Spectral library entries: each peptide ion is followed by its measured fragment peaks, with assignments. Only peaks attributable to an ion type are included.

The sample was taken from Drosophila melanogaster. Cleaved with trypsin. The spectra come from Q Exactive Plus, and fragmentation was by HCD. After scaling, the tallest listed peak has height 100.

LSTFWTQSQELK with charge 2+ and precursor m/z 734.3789
102.055|13 E immonium
120.081|65 F immonium
129.103|59 y1-H2O
130.087|18 y1-NH3
147.113|34 y1
159.092|27 W immonium
173.129|21 a2
183.113|13 b2-H2O
201.124|23 b2
260.197|14 y2
284.161|48 b3-H2O
302.172|10 b3
431.229|12 b4-H2O
501.750|7 y8-NH3^2+
510.262|10 y8^2+
604.331|27 y5
625.316|16 y10-H2O^2+
715.366|9 y6-NH3
732.389|25 y6
833.436|100 y7
1019.516|99 y8
1166.586|29 y9
1267.632|19 y10
1354.666|9 y11
Est. probability: 0.99

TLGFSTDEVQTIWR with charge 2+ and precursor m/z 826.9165
120.081|44 F immonium
143.118|6 internal LG-CO
159.092|8 W immonium
171.113|5 internal LG
175.119|27 y1
177.103|14 internal GF-CO
187.144|100 a2
197.129|4 b2-H2O
201.124|16 internal EV-CO
205.097|11 internal GF
215.139|51 b2
228.135|7 internal VQ
229.118|7 internal EV
235.108|5 internal FS
254.150|9 b3-H2O
272.161|54 b3
274.119|5 internal GFS-H2O
292.129|8 internal GFS
361.198|31 y2
391.234|23 a4
419.229|7 b4
474.282|11 y3
575.330|21 y4
703.390|28 y5
802.459|19 y6
817.914|4 precursor-H2O^2+
931.503|19 y7
1046.527|36 y8
1147.575|44 y9
1216.601|7 y10-H2O
1234.607|72 y10
1381.676|14 y11
1438.697|55 y12
Est. probability: 0.99

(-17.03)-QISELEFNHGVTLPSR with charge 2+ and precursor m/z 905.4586
175.119|24 y1
183.149|18 internal LP-CO
197.129|6 a2
199.072|18 internal SE-H2O
211.144|36 internal LP
217.082|17 internal SE
243.134|12 internal EL
312.155|11 b3
330.166|7 internal ISE
342.178|11 y3-NH3
359.204|100 y3
411.260|6 internal VTLP
423.188|18 b4-H2O
433.746|10 y8^2+
441.198|44 b4
459.210|6 internal SELE
472.288|20 y4
554.283|31 b5
564.302|17 y10^2+
573.336|45 y5
628.823|14 y11^2+
672.404|15 y6
683.325|21 b6
685.367|24 y12^2+
729.429|64 y7
793.403|14 y14^2+
866.485|38 y8
896.456|30 precursor-H2O^2+
896.950|56 precursor-NH3^2+
897.457|69 precursor-NH3^2+ M+1
980.528|37 y9
1053.501|7 a9
1081.494|20 b9
1127.596|46 y10
1138.515|8 b10
1237.587|20 b11
1256.641|31 y11
1320.627|7 b12-H2O
1338.626|9 b12
1369.726|9 y12
1433.708|17 b13-H2O
1451.715|22 b13
Est. probability: 0.99

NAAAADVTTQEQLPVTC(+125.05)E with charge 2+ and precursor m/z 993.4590
148.060|2 y1
169.134|10 internal PV-CO
186.088|7 b2
197.129|11 internal PV
229.130|3 a3
240.098|3 b3-NH3
257.125|11 b3
258.109|2 internal QE
280.165|8 internal PVT-H2O
298.176|19 internal PVT
302.117|22 internal TC(+125.05)-CO
311.135|2 b4-NH3
312.103|1 internal TC(+125.05)-H2O
328.161|9 b4
329.145|3 internal AAAD
330.112|45 internal TC(+125.05)
358.107|6 y2-H2O
376.118|47 y2
382.172|4 b5-NH3
386.167|2 internal QEQ
399.199|4 b5
411.260|2 internal LPVT
459.155|4 y3-H2O
477.166|44 y3
487.217|2 internal TQEQ
499.252|3 internal QEQL
514.226|10 b6
526.233|6 internal PVTC(+125.05)
576.236|3 y4
585.301|2 a7
595.285|3 b7-H2O
596.268|6 b7-NH3
613.294|14 b7
655.276|7 y5-H2O
673.287|100 y5
696.332|3 b8-H2O
714.342|6 b8
768.360|2 y6-H2O
786.372|16 y6
797.379|6 b9-H2O
925.437|4 b10-H2O
943.448|7 b10
1055.468|2 b11-NH3
1072.493|10 b11
1171.541|2 y9
1182.548|2 b12-H2O
1200.550|12 b12
1295.625|6 b13-H2O
1296.615|8 b13-NH3
1313.633|20 b13
Est. probability: 0.99